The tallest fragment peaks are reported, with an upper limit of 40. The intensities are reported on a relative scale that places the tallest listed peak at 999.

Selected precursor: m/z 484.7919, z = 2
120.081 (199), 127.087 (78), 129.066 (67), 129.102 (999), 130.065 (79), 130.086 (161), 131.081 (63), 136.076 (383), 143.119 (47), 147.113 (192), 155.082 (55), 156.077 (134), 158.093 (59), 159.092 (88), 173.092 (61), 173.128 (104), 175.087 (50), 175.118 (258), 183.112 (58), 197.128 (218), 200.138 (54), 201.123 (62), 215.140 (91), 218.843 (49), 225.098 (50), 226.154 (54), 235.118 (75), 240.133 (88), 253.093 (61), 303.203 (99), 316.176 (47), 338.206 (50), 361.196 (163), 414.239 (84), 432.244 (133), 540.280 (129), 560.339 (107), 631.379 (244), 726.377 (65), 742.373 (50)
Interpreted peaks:
y1 147.113
y3 303.203
y4 432.244
y5 560.339
y6 631.379
b3 338.206
y1-H2O 129.102
y1-NH3 130.086
y4-H2O 414.239
a2 197.128
Candidate: (pyro)-QIIAKEGVK [almost certain, 99%]
Modifications: cyclisation to pyroglutamate on the N-terminus | Monoisotopic mass: 967.5702 Da | Precursor error: -1.0 ppm | Share of listed intensity explained: 45% | Backbone bonds with an ion: 5 of 8 | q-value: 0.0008 | Observed mass: 967.569 Da

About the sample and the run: The protein sample was treated with trypsin for digestion. Recorded on Q Exactive HF.